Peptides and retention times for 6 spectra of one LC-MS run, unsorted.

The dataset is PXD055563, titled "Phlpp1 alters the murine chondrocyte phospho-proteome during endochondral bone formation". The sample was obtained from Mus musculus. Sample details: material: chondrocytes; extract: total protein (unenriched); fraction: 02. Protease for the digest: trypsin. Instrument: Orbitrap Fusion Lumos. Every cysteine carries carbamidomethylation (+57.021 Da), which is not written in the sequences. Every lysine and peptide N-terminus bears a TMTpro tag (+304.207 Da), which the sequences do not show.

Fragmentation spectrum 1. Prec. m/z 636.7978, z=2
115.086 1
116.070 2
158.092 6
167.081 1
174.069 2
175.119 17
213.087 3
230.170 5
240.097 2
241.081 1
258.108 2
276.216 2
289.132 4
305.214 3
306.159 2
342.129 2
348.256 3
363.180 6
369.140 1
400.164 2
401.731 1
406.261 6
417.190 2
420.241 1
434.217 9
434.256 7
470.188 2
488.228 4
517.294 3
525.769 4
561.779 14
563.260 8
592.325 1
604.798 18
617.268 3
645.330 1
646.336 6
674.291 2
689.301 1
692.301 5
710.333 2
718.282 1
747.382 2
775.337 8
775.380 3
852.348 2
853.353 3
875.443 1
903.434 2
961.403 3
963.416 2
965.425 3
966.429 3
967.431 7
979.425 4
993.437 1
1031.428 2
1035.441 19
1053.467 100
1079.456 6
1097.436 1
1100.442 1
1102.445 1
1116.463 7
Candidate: EM[+15.9949]EEQMR - almost certain, 99%
What each peak is: 604.80 precursor-CH4SO++, 175.12 y(1), 434.22 y(3), 775.34 y(6)-CH4SO, 563.26 y(4), 967.43 b(5), 434.26 b(1), 406.26 a(1), 646.34 b(3)-CH4SO, 158.09 y(1)-NH3, 692.30 y(5), 289.13 y(2)-NH3, 775.38 b(4)-CH4SO, 517.29 b(2)-CH4SO, 305.21 whole tag, 306.16 y(2), 903.43 b(5)-CH4SO, 674.29 y(5)-H2O, 417.19 y(3)-NH3, 710.33 b(3)
Recorded at 26.3 min

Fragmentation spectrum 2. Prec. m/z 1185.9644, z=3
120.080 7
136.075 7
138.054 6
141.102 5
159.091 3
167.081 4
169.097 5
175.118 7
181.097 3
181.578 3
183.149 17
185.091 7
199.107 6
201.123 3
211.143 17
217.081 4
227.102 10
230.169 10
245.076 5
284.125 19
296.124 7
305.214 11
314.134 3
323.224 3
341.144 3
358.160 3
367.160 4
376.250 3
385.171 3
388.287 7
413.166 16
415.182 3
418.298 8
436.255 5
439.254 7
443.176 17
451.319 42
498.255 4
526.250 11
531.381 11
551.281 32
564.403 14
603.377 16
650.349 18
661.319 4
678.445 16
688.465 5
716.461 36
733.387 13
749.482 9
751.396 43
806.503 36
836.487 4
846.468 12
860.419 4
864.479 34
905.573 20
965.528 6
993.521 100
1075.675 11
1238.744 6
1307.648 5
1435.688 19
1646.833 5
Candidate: MDVTIEPSEEPLFPADELYGIVGANLK - almost certain, 99%
What each peak is: 993.52 b(6), 751.40 b(4), 451.32 y(1), 806.50 y(5), 864.48 b(5), 551.28 b(2), 905.57 y(6), 1435.69 b(10), 284.13 internal-PAD, 650.35 b(3), 211.14 internal-PL, 183.15 internal-PL-CO, 443.18 internal-EPSE, 678.45 y(3), 413.17 internal-PADE, 564.40 y(2), 733.39 b(4)-H2O, 846.47 b(5)-H2O, 526.25 internal-PADEL, 305.21 whole tag, 1075.68 y(8), 227.10 internal-EP, 749.48 y(4), 296.12 internal-EPS-H2O, 136.08 immonium Y, 185.09 internal-PS, 120.08 immonium F, 965.53 a(6), 1238.74 y(9), 199.11 internal-EP-CO, 169.10 internal-PA, 245.08 internal-DE, 436.26 b(1), 141.10 internal-PA-CO, 217.08 internal-SE, 836.49 a(5), 167.08 internal-PS-H2O, 201.12 internal-VT, 358.16 internal-DEL, 314.13 internal-EPS
Recorded at 128.8 min

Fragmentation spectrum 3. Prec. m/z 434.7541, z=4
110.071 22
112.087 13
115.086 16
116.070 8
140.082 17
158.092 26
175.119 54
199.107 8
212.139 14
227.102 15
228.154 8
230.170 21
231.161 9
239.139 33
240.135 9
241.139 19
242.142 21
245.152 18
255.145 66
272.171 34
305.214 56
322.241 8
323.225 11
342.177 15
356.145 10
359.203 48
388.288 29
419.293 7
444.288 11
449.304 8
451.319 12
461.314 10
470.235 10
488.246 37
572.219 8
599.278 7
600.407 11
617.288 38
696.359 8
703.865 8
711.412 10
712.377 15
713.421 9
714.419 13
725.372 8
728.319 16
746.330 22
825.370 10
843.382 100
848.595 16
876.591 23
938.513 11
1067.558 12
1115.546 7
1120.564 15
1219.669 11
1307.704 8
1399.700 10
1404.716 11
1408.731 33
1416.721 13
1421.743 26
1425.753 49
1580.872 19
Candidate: RKPEEESPR - almost certain, 99%
What each peak is: 843.38 y(7), 255.15 y(2)-NH3, 305.21 whole tag, 175.12 y(1), 359.20 y(3), 617.29 y(5), 488.25 y(4), 272.17 y(2), 158.09 y(1)-NH3, 876.59 b(2)-NH3, 746.33 y(6), 728.32 y(6)-H2O, 227.10 internal-PE, 342.18 y(3)-NH3, 112.09 immonium R-NH3, 461.31 b(1), 825.37 y(7)-H2O, 470.24 y(4)-H2O, 356.15 internal-PEE, 231.16 b(1)++, 199.11 internal-PE-CO, 572.22 internal-PEEES, 599.28 y(5)-H2O
Recorded at 26.3 min

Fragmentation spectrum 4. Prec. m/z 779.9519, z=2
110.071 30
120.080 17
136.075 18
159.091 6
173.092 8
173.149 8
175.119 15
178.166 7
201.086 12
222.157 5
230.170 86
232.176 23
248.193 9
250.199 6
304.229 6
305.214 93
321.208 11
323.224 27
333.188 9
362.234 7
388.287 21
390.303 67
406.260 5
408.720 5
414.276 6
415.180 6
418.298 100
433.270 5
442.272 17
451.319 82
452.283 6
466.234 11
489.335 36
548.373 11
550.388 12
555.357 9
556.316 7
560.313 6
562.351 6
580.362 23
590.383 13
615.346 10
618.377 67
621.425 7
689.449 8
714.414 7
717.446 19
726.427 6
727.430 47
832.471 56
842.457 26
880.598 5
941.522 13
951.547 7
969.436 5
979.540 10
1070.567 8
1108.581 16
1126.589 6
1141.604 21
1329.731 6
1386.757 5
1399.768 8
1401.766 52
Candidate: IAEVDFEK - almost certain, 99%
What each peak is: 418.30 b(1), 305.21 whole tag, 451.32 y(1), 618.38 b(3), 390.30 a(1), 832.47 b(5), 727.43 y(3), 489.34 b(2), 842.46 y(4), 580.36 y(2), 1141.60 y(7), 717.45 b(4), 120.08 immonium F, 1108.58 b(7), 590.38 a(3), 941.52 y(5), 201.09 internal-AE, 979.54 b(6), 689.45 a(4), 173.09 internal-AE-CO, 1070.57 y(6), 951.55 a(6), 562.35 y(2)-H2O, 415.18 internal-AEVD
Recorded at 85.5 min

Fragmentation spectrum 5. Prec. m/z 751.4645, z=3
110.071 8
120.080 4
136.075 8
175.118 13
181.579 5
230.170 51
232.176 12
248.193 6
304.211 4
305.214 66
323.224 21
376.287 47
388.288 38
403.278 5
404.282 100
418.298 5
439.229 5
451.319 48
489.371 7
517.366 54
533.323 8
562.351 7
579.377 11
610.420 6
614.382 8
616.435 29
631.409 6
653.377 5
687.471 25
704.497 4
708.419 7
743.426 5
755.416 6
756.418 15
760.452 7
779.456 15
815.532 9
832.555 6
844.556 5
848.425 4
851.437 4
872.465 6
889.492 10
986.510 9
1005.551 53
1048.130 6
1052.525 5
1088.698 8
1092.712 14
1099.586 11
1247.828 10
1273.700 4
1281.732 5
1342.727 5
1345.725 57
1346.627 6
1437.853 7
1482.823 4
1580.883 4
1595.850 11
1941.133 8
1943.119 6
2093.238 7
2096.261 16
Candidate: VIVAQKPEAEQK - almost certain, 99%
What each peak is: 404.28 b(1), 305.21 whole tag, 517.37 b(2), 1005.55 y(6), 451.32 y(1), 376.29 a(1), 616.44 b(3), 687.47 b(4), 779.46 y(4), 579.38 y(2), 1247.83 b(6), 815.53 b(5), 562.35 y(2)-NH3, 1437.85 y(7), 708.42 y(3), 489.37 a(2)
Probable co-eluting peptide: VINEEYK [z=2] - 614.38 y(2), 631.41 b(3), 743.43 y(3), 760.45 b(4), 872.47 y(4), 889.49 b(5), 986.51 y(5), 1099.59 y(6)
Recorded at 65.4 min

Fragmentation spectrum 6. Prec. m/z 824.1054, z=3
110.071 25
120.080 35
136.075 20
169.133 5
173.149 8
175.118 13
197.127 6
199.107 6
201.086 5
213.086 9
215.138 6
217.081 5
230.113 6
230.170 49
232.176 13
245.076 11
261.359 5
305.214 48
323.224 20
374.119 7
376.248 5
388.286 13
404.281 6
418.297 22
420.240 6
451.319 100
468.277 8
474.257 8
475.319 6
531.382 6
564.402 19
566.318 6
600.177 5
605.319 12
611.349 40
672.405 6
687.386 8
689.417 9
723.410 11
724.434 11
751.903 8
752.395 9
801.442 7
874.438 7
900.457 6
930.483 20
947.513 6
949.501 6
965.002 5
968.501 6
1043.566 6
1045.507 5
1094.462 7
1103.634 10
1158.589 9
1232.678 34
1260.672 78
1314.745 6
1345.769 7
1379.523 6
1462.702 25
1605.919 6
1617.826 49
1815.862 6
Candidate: LRDEELAELEDELCK - almost certain, 99%
What each peak is: 451.32 y(1), 1260.67 b(8), 1617.83 b(11), 305.21 whole tag, 611.35 y(2), 1232.68 a(8), 418.30 b(1), 930.48 b(13)++, 724.43 y(3), 245.08 internal-DE, 687.39 b(9)++, 751.90 b(10)++, 474.26 b(5)++, 801.44 b(4)-NH3, 374.12 internal-DEE, 947.51 b(5), 1043.57 b(6)-NH3, 968.50 y(5), 672.41 b(3)-NH3, 566.32 b(7)++, 217.08 internal-DE-CO, 201.09 internal-AE
Recorded at 101.4 min